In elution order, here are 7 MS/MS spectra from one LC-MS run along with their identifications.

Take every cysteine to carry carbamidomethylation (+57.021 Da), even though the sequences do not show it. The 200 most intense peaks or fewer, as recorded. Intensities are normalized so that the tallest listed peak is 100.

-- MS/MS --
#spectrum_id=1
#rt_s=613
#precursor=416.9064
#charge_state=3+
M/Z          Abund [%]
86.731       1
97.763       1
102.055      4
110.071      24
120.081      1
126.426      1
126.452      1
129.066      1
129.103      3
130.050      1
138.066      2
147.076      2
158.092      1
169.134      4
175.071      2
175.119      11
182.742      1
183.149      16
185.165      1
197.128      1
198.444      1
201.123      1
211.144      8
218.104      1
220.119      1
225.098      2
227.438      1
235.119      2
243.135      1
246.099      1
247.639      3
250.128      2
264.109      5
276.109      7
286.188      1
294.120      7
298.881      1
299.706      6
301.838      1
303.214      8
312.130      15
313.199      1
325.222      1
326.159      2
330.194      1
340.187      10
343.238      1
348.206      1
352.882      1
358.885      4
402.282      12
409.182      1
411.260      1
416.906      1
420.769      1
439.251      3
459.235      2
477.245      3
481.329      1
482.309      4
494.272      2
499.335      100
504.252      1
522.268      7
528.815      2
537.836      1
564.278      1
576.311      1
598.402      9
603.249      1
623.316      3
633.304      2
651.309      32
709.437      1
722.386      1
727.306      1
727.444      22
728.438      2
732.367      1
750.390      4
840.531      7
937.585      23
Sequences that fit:
  SSHPIEVPVKR | almost certain, 99%
Elemental formula: C55H93N17O16 | Mass error: -1.0 ppm | Backbone bonds with an ion: 9 of 10
Ion assignments:
* 102.055 = imm(E)
* 110.071 = imm(H)
* 147.076 = a2+
* 158.092 = y1-NH3+
* 169.134 = internal-VP-CO
* 175.071 = b2+
* 175.119 = y1+
* 183.149 = internal-PI-CO
* 197.128 = internal-VP
* 211.144 = internal-PI
* 225.098 = internal-SH
* 235.119 = internal-HP
* 243.135 = internal-IE
* 286.188 = y2-NH3+
* 294.120 = b3-H2O+
* 299.706 = y5++
* 303.214 = y2+
* 312.130 = b3+
* 313.199 = y8+++
* 325.222 = internal-PVK
* 326.159 = b6++
* 340.187 = internal-PIE
* 348.206 = internal-HPI
* 358.885 = y9+++
* 402.282 = y3+
* 409.182 = b4+
* 416.906 = precursor+++
* 420.769 = y7++
* 477.245 = internal-HPIE
* 481.329 = y4-H2O+
* 482.309 = y4-NH3+
* 494.272 = a5+
* 499.335 = y4+
* 504.252 = b5-H2O+
* 522.268 = b5+
* 528.815 = y9-H2O++
* 598.402 = y5+
* 623.316 = a6+
* 633.304 = b6-H2O+
* 651.309 = b6+
* 709.437 = y6-H2O+
* 727.444 = y6+
* 732.367 = b7-H2O+
* 840.531 = y7+
* 937.585 = y8+

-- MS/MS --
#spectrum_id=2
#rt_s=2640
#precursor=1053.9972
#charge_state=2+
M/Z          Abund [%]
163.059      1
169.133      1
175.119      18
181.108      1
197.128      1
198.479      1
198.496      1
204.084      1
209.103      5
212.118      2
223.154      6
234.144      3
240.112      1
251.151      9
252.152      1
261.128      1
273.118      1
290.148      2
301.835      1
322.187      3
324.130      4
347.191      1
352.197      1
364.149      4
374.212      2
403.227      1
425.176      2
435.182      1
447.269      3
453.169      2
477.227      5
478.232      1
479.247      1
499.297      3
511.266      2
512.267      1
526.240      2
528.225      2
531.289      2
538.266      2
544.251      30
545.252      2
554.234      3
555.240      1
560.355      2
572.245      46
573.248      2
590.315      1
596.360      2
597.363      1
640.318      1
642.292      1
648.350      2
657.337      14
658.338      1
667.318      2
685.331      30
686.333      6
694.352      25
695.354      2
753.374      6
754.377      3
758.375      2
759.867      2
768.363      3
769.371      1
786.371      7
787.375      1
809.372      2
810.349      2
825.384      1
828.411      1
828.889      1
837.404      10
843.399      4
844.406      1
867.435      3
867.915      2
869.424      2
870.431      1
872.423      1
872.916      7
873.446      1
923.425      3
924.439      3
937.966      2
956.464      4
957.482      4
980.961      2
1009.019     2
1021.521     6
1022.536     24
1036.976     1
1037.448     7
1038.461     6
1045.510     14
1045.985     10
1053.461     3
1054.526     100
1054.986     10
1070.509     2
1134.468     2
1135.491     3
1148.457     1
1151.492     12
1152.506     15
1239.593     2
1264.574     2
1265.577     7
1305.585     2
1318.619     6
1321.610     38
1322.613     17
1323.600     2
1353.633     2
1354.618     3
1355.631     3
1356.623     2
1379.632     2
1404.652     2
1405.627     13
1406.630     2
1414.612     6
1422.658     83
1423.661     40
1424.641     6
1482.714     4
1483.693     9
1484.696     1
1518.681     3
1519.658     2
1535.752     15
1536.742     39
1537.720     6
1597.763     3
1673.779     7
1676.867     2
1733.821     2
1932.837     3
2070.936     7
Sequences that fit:
  FTDAHITGLNNNDYQIDR | almost certain, 99%
Elemental formula: C90H135N27O32 | Mass error: +1.5 ppm | Backbone bonds with an ion: 15 of 17
Ion assignments:
* 175.119 = y1+
* 181.108 = internal-AH-CO
* 209.103 = internal-AH
* 223.154 = internal-HI-CO
* 251.151 = internal-HI
* 252.152 = internal-HI isotope
* 273.118 = y2-NH3+
* 290.148 = y2+
* 322.187 = internal-AHI
* 324.130 = internal-DAH
* 352.197 = internal-HIT
* 364.149 = b3+
* 403.227 = y3+
* 425.176 = internal-TDAH
* 435.182 = b4+
* 531.289 = y4+
* 544.251 = a5+
* 545.252 = a5+ isotope
* 554.234 = b5-H2O+
* 555.240 = b5-H2O+ isotope
* 572.245 = b5+
* 573.248 = b5+ isotope
* 657.337 = a6+
* 658.338 = a6+ isotope
* 667.318 = b6-H2O+
* 685.331 = b6+
* 686.333 = b6+ isotope
* 694.352 = y5+
* 695.354 = y5+ isotope
* 759.867 = y13-NH3++
* 768.363 = y13++
* 786.371 = b7+
* 787.375 = b7+ isotope
* 809.372 = y6+
* 825.384 = b8-H2O+
* 843.399 = b8+
* 844.406 = b8+ isotope
* 872.423 = y15++
* 923.425 = y7+
* 956.464 = b9+
* 1037.448 = y8+
* 1070.509 = b10+
* 1134.468 = y9-NH3+
* 1151.492 = y9+
* 1264.574 = y10+
* 1321.610 = y11+
* 1322.613 = y11+ isotope
* 1404.652 = y12-H2O+
* 1405.627 = y12-NH3+
* 1406.630 = y12-NH3+ isotope
* 1422.658 = y12+
* 1423.661 = y12+ isotope
* 1535.752 = y13+
* 1932.837 = b17+
Probably co-isolated: M(+15.99)ILHLKDEQLDYLNESK/2 at m/z 1053.03, with y2+ 234.144, b2+ 261.128, b3+ 374.212, y4+ 477.227, b4+ 511.266, y5+ 590.315, y6+ 753.374

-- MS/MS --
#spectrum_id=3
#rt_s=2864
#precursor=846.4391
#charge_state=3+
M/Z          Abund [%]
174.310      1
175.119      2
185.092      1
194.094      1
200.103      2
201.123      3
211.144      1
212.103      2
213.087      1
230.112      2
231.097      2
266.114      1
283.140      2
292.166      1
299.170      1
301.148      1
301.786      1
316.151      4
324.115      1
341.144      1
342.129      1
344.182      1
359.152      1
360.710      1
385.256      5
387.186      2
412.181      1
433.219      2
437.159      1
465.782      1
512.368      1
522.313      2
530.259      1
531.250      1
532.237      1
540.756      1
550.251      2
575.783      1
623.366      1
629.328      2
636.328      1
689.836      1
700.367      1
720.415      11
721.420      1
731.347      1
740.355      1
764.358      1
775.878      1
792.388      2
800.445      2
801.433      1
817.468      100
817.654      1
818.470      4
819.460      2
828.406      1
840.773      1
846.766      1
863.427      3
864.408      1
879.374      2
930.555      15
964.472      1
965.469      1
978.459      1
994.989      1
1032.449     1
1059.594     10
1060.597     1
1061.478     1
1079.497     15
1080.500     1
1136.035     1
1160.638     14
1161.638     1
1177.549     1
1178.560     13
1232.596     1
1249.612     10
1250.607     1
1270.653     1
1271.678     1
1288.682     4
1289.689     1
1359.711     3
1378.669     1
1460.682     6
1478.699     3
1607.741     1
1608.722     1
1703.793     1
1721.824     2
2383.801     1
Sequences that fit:
  SLDAYKNATDVAQTELPPTHPIR | almost certain, 99%
Elemental formula: C111H177N31O37 | Mass error: +1.3 ppm | Backbone bonds with an ion: 19 of 22
Ion assignments:
* 175.119 = y1+
* 200.103 = internal-AQ
* 201.123 = b2+
* 211.144 = internal-LP
* 212.103 = internal-QT-H2O
* 213.087 = internal-TE-H2O
* 230.112 = internal-QT
* 231.097 = internal-TE
* 283.140 = internal-AQT-H2O
* 292.166 = internal-YK
* 299.170 = internal-VAQ
* 301.148 = internal-AQT
* 316.151 = b3+
* 344.182 = internal-TEL
* 360.710 = y6++
* 385.256 = y3+
* 387.186 = b4+
* 433.219 = internal-PPTH
* 465.782 = y8++
* 522.313 = y4+
* 531.250 = b10-H2O++
* 532.237 = b5-H2O+
* 550.251 = b5+
* 623.366 = y5+
* 720.415 = y6+
* 721.420 = y6+ isotope
* 731.347 = b14-NH3++
* 792.388 = b7+
* 800.445 = y7-NH3+
* 817.468 = y7+
* 818.470 = y7+ isotope
* 840.773 = precursor-NH3+++
* 863.427 = b8+
* 930.555 = y8+
* 964.472 = b9+
* 965.469 = b9+ isotope
* 1059.594 = y9+
* 1060.597 = y9+ isotope
* 1061.478 = b10-H2O+
* 1079.497 = b10+
* 1080.500 = b10+ isotope
* 1160.638 = y10+
* 1161.638 = y10+ isotope
* 1178.560 = b11+
* 1249.612 = b12+
* 1250.607 = b12+ isotope
* 1271.678 = y11-NH3+
* 1460.682 = b14-H2O+
* 1478.699 = b14+
* 1607.741 = b15+
* 1703.793 = b16-NH3+

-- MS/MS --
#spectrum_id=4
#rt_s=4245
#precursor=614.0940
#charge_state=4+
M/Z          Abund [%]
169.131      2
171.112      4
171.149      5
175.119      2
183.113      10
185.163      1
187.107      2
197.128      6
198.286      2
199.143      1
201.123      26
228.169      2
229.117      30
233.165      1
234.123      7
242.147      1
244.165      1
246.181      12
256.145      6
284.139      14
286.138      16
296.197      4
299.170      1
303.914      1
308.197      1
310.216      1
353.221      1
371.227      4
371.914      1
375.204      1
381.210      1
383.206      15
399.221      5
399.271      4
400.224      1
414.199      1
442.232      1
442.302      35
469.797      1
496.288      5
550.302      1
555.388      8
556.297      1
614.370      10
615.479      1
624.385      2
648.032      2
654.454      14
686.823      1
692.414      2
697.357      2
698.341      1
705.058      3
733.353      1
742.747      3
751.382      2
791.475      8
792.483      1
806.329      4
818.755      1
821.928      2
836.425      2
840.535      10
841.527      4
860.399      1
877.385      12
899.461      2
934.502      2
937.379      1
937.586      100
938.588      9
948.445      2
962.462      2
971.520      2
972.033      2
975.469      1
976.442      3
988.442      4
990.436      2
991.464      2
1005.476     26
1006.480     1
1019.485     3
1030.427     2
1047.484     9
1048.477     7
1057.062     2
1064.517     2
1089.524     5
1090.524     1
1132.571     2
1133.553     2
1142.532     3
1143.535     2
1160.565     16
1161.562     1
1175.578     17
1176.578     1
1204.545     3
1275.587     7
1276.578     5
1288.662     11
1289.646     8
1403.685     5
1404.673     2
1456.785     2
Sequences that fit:
  IDLGIGAYRDENAKPWVLPVVK | highly likely, 90%
Elemental formula: C114H181N29O31 | Mass error: -0.4 ppm | Backbone bonds with an ion: 9 of 21
Ion assignments:
* 169.131 = internal-PV-CO
* 171.112 = internal-LG
* 171.149 = internal-VV-CO
* 197.128 = internal-PV
* 199.143 = internal-VV
* 201.123 = a2+
* 228.169 = y2-H2O+
* 229.117 = b2+
* 246.181 = y2+
* 256.145 = internal-PW-CO
* 284.139 = internal-PW
* 286.138 = internal-DLG
* 296.197 = internal-PVV
* 299.170 = internal-GIGA
* 371.227 = a4+
* 381.210 = b4-H2O+
* 383.206 = internal-PWV
* 399.221 = b4+
* 400.224 = b4+ isotope
* 442.302 = y4+
* 496.288 = internal-PWVL
* 555.388 = y5+
* 648.032 = y17+++
* 654.454 = y6+
* 692.414 = internal-PWVLPV
* 840.535 = y7+
* 934.502 = y16-NH3++
* 937.586 = y8+
* 938.588 = y8+ isotope
* 971.520 = y17++

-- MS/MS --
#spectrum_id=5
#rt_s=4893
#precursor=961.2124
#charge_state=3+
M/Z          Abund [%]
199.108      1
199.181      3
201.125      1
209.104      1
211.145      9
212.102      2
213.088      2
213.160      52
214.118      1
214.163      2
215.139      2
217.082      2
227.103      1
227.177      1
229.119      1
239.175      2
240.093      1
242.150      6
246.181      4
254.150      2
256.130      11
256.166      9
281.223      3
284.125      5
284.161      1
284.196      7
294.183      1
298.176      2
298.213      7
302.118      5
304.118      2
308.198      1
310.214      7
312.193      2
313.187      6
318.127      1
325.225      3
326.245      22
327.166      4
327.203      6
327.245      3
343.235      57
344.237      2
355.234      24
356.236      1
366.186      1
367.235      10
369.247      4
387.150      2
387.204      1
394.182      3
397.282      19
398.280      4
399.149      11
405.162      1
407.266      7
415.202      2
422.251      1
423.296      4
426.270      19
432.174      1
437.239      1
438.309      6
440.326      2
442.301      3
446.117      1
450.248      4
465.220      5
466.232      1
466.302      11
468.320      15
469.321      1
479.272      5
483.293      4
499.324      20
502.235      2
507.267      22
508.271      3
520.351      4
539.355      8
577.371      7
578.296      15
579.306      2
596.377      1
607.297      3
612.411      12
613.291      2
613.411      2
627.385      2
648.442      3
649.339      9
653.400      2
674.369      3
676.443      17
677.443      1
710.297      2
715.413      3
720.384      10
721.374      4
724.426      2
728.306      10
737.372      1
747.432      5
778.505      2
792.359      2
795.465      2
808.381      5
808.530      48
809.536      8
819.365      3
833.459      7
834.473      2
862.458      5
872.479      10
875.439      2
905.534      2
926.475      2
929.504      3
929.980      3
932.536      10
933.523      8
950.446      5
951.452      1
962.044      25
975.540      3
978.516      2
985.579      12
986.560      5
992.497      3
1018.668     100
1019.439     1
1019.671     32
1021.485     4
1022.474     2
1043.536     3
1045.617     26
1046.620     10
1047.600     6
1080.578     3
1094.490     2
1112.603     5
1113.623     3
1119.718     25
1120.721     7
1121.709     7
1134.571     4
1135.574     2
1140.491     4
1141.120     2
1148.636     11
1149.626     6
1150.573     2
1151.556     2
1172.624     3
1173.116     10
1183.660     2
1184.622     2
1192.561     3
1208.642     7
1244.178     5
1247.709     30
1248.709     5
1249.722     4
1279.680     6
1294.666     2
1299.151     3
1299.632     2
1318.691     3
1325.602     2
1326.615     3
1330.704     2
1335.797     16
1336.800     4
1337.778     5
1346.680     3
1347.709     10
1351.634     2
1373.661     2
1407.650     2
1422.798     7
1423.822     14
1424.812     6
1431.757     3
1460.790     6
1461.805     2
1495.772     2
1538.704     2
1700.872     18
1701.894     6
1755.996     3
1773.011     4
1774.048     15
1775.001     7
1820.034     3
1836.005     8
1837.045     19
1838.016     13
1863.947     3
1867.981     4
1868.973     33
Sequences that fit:
  VIIAAAGGAAHLPGM(+15.99)ISSETPLPVIGVPVK | almost certain, 99%
Elemental formula: C131H221N33O37S | Mass error: +0.2 ppm | Backbone bonds with an ion: 18 of 29
Ion assignments:
* 199.108 = internal-TP
* 199.181 = internal-II-CO
* 201.125 = internal-IS
* 209.104 = internal-AH
* 211.145 = internal-LP
* 213.160 = b2+
* 214.118 = internal-AAA
* 214.163 = b2+ isotope
* 217.082 = internal-SE
* 227.177 = internal-II
* 246.181 = y2+
* 254.150 = internal-GVP
* 256.166 = internal-IAA
* 294.183 = internal-TPL-H2O
* 298.213 = internal-IIA
* 302.118 = internal-PGM(+15.99)
* 308.198 = internal-PLP
* 310.214 = internal-LPV
* 312.193 = internal-TPL
* 318.127 = internal-SET
* 325.225 = y3-H2O+
* 326.245 = b3+
* 327.203 = internal-IAAA
* 327.245 = b3+ isotope
* 343.235 = y3+
* 344.237 = y3+ isotope
* 367.235 = internal-PVIG
* 397.282 = b4+
* 405.162 = internal-SSET
* 407.266 = internal-PLPV
* 415.202 = internal-LPGM(+15.99)
* 423.296 = internal-LPVI
* 440.326 = a5+
* 442.301 = y4+
* 466.302 = internal-PVIGV
* 468.320 = b5+
* 469.321 = b5+ isotope
* 499.324 = y5+
* 502.235 = internal-PGM(+15.99)IS
* 520.351 = internal-PLPVI
* 539.355 = b6+
* 577.371 = internal-PLPVIG
* 596.377 = b7+
* 612.411 = y6+
* 613.411 = y6+ isotope
* 653.400 = b8+
* 808.530 = y8+
* 809.536 = y8+ isotope
* 833.459 = y16-NH3++
* 932.536 = b11+
* 1018.668 = y10+
* 1019.671 = y10+ isotope
* 1045.617 = b12+
* 1046.620 = b12+ isotope
* 1119.718 = y11+
* 1120.721 = y11+ isotope
* 1335.797 = y13+
* 1336.800 = y13+ isotope
* 1773.011 = y18-CH4SO+

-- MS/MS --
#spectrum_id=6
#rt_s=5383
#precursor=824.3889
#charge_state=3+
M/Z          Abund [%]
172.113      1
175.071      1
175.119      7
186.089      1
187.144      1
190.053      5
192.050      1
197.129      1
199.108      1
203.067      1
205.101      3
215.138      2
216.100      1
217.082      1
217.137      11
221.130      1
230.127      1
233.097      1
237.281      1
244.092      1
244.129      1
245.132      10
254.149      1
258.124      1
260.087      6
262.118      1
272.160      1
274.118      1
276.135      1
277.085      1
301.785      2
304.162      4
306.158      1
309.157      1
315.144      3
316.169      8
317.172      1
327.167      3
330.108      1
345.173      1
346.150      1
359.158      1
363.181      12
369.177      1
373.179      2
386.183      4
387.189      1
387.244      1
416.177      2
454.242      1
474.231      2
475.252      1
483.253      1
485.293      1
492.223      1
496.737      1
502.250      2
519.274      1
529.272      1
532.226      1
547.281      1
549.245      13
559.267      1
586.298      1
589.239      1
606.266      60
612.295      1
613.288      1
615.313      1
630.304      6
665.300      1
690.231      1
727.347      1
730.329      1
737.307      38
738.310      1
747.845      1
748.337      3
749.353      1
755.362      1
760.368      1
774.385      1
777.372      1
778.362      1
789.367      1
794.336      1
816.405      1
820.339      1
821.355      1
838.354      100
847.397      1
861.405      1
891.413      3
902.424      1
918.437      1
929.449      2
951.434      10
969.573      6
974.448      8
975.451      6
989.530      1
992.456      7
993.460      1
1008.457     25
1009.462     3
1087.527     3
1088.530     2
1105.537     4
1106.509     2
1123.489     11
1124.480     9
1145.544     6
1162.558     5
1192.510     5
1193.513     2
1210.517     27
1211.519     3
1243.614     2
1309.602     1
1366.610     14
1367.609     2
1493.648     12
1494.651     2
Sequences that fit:
  MLAWQFNTIGVSDGITMGGEGMR | almost certain, 99%
Elemental formula: C106H167N29O33S3 | Mass error: +0.2 ppm | Backbone bonds with an ion: 21 of 22
Ion assignments:
* 175.071 = internal-SD-CO
* 175.119 = y1+
* 187.144 = internal-TI-CO
* 197.129 = internal-TI-H2O
* 203.067 = internal-SD
* 205.101 = internal-TM-CO
* 215.138 = internal-TI
* 216.100 = internal-NT
* 217.137 = a2+
* 230.127 = internal-AW-CO
* 233.097 = internal-TM
* 244.092 = internal-GGE
* 244.129 = internal-GVS
* 245.132 = b2+
* 254.149 = internal-TIG-H2O
* 258.124 = internal-AW
* 260.087 = internal-SDG
* 262.118 = internal-FN
* 272.160 = internal-TIG
* 276.135 = internal-QF
* 306.158 = y2+
* 315.144 = internal-WQ
* 316.169 = b3+
* 317.172 = b3+ isotope
* 345.173 = y3-H2O+
* 346.150 = y3-NH3+
* 359.158 = internal-GVSD
* 363.181 = y3+
* 386.183 = internal-AWQ
* 387.189 = internal-DGIT
* 492.223 = y4+
* 502.250 = b4+
* 549.245 = y5+
* 589.239 = y6-NH3+
* 606.266 = y6+
* 612.295 = b5-H2O+
* 613.288 = b5-NH3+
* 630.304 = b5+
* 737.307 = y7+
* 738.310 = y7+ isotope
* 777.372 = b6+
* 820.339 = y8-H2O+
* 838.354 = y8+
* 891.413 = b7+
* 951.434 = y9+
* 974.448 = b8-H2O+
* 975.451 = b8-H2O+ isotope
* 992.456 = b8+
* 993.460 = b8+ isotope
* 1008.457 = y10+
* 1009.462 = y10+ isotope
* 1087.527 = b9-H2O+
* 1088.530 = b9-H2O+ isotope
* 1105.537 = b9+
* 1123.489 = y11+
* 1145.544 = b10-NH3+
* 1162.558 = b10+
* 1192.510 = y12-H2O+
* 1193.513 = y12-H2O+ isotope
* 1210.517 = y12+
* 1211.519 = y12+ isotope
* 1243.614 = b11-H2O+
* 1309.602 = y13+
* 1366.610 = y14+
* 1367.609 = y14+ isotope

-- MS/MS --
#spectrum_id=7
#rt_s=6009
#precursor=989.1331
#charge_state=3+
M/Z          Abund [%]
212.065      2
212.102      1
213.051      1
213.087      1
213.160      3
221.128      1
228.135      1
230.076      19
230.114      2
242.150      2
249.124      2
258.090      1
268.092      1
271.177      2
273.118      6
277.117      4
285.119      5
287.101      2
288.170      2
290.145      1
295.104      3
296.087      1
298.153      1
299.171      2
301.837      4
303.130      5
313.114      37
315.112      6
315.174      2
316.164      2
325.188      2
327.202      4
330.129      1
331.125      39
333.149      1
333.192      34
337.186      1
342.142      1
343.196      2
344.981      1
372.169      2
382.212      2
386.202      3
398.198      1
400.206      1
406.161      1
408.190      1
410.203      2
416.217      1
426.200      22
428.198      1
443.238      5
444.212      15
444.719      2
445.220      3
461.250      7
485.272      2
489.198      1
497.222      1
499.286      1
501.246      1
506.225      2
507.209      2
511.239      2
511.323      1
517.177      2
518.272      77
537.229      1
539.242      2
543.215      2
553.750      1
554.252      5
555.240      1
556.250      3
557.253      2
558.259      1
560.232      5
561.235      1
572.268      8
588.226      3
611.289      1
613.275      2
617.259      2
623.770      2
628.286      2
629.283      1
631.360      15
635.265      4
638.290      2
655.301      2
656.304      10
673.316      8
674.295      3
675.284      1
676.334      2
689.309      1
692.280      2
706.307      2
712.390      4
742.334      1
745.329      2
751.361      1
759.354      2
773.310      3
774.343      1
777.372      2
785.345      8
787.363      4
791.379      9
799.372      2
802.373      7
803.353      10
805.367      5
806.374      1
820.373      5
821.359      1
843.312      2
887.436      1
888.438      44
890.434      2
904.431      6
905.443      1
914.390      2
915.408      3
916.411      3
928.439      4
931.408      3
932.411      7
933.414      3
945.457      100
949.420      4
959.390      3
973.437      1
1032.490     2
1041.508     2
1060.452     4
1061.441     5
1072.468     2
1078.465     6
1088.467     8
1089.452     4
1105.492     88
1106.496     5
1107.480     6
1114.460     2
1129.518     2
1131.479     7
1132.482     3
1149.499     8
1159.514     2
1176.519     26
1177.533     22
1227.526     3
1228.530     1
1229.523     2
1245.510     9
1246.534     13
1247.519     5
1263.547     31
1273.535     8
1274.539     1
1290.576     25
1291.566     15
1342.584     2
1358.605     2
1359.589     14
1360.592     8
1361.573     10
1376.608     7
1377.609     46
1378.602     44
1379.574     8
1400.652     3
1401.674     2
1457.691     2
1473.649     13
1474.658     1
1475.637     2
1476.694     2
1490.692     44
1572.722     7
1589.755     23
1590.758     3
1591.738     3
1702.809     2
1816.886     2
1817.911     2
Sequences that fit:
  DNTLQTFEEAGGIVLSNACGPCIGQWK | almost certain, 99%
Elemental formula: C127H197N35O43S2 | Mass error: +1.0 ppm | Backbone bonds with an ion: 23 of 26
Ion assignments:
* 212.065 = b2-H2O+
* 212.102 = internal-QT-H2O
* 213.051 = b2-NH3+
* 213.160 = internal-IV
* 221.128 = internal-TF-CO
* 228.135 = internal-GGI
* 230.076 = b2+
* 230.114 = internal-QT
* 242.150 = internal-LQ
* 249.124 = internal-TF
* 258.090 = internal-PC
* 273.118 = internal-SNA
* 277.117 = internal-FE
* 299.171 = internal-IGQ
* 303.130 = a3+
* 313.114 = b3-H2O+
* 315.112 = internal-CGP
* 316.164 = y2-NH3+
* 325.188 = internal-TLQ-H2O
* 327.202 = internal-GGIV
* 330.129 = internal-EEA
* 331.125 = b3+
* 333.192 = y2+
* 343.196 = internal-TLQ
* 372.169 = internal-GQW
* 386.202 = internal-LSNA
* 406.161 = internal-FEE
* 416.217 = a4+
* 426.200 = b4-H2O+
* 428.198 = internal-GPCI
* 443.238 = y3-H2O+
* 444.212 = b4+
* 444.719 = y7++
* 461.250 = y3+
* 501.246 = y4-NH3+
* 506.225 = internal-QTFE
* 507.209 = internal-TFEE
* 518.272 = y4+
* 554.252 = b5-H2O+
* 555.240 = b5-NH3+
* 556.250 = internal-PCIGQ
* 557.253 = internal-PCIGQ isotope
* 558.259 = internal-PCIGQ 2nd isotope
* 572.268 = b5+
* 631.360 = y5+
* 655.301 = b6-H2O+
* 673.316 = b6+
* 689.309 = y12++
* 742.334 = internal-PCIGQW
* 791.379 = y6+
* 802.373 = b7-H2O+
* 803.353 = b7-NH3+
* 820.373 = b7+
* 888.438 = y7+
* 928.439 = y8-NH3+
* 931.408 = b8-H2O+
* 932.411 = b8-NH3+
* 933.414 = b8-NH3+ isotope
* 945.457 = y8+
* 949.420 = b8+
* 1060.452 = b9-H2O+
* 1061.441 = b9-NH3+
* 1078.465 = b9+
* 1088.467 = y9-NH3+
* 1105.492 = y9+
* 1106.496 = y9+ isotope
* 1131.479 = b10-H2O+
* 1132.482 = b10-H2O+ isotope
* 1149.499 = b10+
* 1159.514 = y10-NH3+
* 1176.519 = y10+
* 1246.534 = b12-NH3+
* 1263.547 = b12+
* 1273.535 = y11-NH3+
* 1274.539 = y11-NH3+ isotope
* 1290.576 = y11+
* 1358.605 = b13-H2O+
* 1359.589 = b13-NH3+
* 1360.592 = b13-NH3+ isotope
* 1376.608 = b13+
* 1377.609 = y12+
* 1378.602 = y12+ isotope
* 1457.691 = b14-H2O+
* 1473.649 = y13-NH3+
* 1474.658 = y13-NH3+ isotope
* 1490.692 = y13+
* 1572.722 = y14-NH3+
* 1589.755 = y14+
* 1590.758 = y14+ isotope
* 1702.809 = y15+
* 1816.886 = y17+

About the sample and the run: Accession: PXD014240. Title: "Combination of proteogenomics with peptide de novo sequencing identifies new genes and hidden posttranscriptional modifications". Sampled organism(s): Sordaria macrospora. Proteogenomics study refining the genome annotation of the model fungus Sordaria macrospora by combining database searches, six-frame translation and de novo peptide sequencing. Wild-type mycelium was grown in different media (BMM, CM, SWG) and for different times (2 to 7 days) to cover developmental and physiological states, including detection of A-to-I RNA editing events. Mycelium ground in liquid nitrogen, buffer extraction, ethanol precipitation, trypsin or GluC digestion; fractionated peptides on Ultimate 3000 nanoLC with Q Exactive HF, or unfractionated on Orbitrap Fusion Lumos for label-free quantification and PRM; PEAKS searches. Sample conditions: strain: R19027 (wild type); genotype: wild type; genome: PRJNA391581; material: mycelium; time: 7 days; medium: BMM liquid medium; method: trypsin digestion, pH 8. Digested with trypsin.